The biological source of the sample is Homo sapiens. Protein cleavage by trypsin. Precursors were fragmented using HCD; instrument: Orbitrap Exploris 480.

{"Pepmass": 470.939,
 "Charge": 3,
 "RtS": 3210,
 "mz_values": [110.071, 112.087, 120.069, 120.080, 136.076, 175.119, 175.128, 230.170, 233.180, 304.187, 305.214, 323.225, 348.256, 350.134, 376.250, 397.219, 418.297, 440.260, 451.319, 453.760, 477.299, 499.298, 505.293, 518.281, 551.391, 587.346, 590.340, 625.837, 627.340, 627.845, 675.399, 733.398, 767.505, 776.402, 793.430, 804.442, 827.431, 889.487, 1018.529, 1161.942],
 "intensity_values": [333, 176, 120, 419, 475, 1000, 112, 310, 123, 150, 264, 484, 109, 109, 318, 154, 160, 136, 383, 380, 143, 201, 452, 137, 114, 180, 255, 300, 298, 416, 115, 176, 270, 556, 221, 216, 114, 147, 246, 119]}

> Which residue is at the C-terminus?
Residue: arginine (R).

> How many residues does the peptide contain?
The peptide has 9 residues.

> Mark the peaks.
112.087 Imm-R-17, 136.076 Imm-Y, 175.119 y1, 304.187 y4^2, 305.214 whole tag, 348.256 a1, 350.134 GEY internal, 376.250 b1, 397.219 y6^2, 453.760 y7^2, 477.299 a2, 505.293 b2, 518.281 y8^2, 590.340 y4-17, 675.399 b4, 776.402 y6-17, 793.430 y6, 804.442 b5, 889.487 y7-17, 1018.529 y8-17

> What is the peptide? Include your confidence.
[TMTpro]-AELGEYIRR
ID confidence: 0.99

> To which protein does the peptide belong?
Cytoplasmic dynein 1 heavy chain 1 (DYNC1H1, Q14204), residues 2512 to 2520.

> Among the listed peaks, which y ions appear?
y1, y4, y6, y7 and y8.

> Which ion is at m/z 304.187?
What appears at m/z 304.187 is y4^2, namely the last 4 residues (YIRR), charge 2+.